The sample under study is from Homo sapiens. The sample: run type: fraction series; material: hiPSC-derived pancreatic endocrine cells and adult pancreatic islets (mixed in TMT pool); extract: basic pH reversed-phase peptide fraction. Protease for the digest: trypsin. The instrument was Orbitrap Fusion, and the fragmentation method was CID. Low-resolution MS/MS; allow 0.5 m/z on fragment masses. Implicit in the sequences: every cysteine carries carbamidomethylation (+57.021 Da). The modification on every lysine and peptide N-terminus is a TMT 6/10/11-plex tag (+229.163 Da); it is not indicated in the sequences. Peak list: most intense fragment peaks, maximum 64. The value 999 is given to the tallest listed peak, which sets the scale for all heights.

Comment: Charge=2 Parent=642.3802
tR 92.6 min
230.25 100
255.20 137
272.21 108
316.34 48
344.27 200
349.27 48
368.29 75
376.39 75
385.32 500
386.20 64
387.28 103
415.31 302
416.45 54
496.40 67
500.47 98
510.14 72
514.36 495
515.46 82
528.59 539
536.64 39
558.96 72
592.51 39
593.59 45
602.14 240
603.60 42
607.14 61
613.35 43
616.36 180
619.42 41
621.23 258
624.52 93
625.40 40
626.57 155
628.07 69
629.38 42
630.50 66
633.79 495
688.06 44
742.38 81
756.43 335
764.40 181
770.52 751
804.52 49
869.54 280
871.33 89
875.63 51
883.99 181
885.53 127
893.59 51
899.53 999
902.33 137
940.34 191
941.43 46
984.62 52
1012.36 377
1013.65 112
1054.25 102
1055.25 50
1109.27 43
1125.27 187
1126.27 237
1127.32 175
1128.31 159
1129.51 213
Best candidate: NAILEELPR
Reliability: 99%
Molecular formula: C54[13C]4H99N14[15N]O17 | Monoisotopic mass: 1282.7448 Da | Precursor mass error: +0.8 ppm | Intensity explained: 51% | Bonds covered: 6 of 8 | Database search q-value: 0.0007 | Protein: Protein DOP1B (DOP1B, Q9Y3R5) | Position in protein: 1618-1626 | Species: Homo sapiens | Residues the ladder does not order: L4-E5, P8-R9
Annotation: 255.20 y2-NH3, 272.21 y2, 316.34 a1, 344.27 b1, 368.29 y3-NH3, 385.32 y3, 386.20 y3 13C, 387.28 a2, 415.31 b2, 416.45 b2 13C, 496.40 y4-H2O, 500.47 a3, 514.36 y4, 515.46 y4 13C, 624.52 b4-NH3, 633.79 precursor-H2O^2, 756.43 y6, 770.52 b5, 869.54 y7, 899.53 b6, 984.62 a7